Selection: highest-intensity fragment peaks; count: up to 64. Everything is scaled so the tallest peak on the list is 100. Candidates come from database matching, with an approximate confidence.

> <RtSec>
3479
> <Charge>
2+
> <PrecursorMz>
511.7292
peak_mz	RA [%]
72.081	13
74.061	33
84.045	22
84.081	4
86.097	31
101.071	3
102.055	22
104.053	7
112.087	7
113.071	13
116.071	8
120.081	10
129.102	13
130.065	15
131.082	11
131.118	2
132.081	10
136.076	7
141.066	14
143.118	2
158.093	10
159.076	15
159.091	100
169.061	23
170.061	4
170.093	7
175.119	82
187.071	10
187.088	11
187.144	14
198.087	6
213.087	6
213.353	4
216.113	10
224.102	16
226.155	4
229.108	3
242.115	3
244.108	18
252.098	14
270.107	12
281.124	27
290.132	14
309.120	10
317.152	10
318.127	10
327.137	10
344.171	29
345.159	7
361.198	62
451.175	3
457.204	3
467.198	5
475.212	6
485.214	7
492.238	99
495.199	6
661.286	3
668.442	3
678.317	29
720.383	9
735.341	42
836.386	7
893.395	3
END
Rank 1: EGTGWMWR [high]
Modifications: none
Monoisotopic mass: 1021.4440 Da
Error: -0.1 ppm
Share of listed intensity explained: 66%
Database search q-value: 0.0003
Annotation: 74.061 imm(T); 84.045 imm(E-H2O); 102.055 a1; 104.053 imm(M); 112.087 imm(R-NH3); 158.093 y1-NH3; 159.076 a2; 159.091 imm(W); 169.061 b2-H2O; 175.119 y1; 187.071 b2; 216.113 int GW-CO; 244.108 int GW; 270.107 b3-H2O; 290.132 int WM-CO; 318.127 int WM; 344.171 y2-NH3; 361.198 y2; 475.212 y3-NH3; 492.238 y3; 661.286 y4-NH3; 678.317 y4; 735.341 y5; 836.386 y6

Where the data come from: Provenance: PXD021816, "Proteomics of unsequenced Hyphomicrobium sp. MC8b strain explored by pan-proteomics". The specimen is from Hyphomicrobium sp. MC8b. The sample: strain: MC8b; material: cells; medium: mineral minimal medium; time: exponential phase; genome: PRJEB40967. Proteolysis was carried out with trypsin. The data come from Q Exactive HF.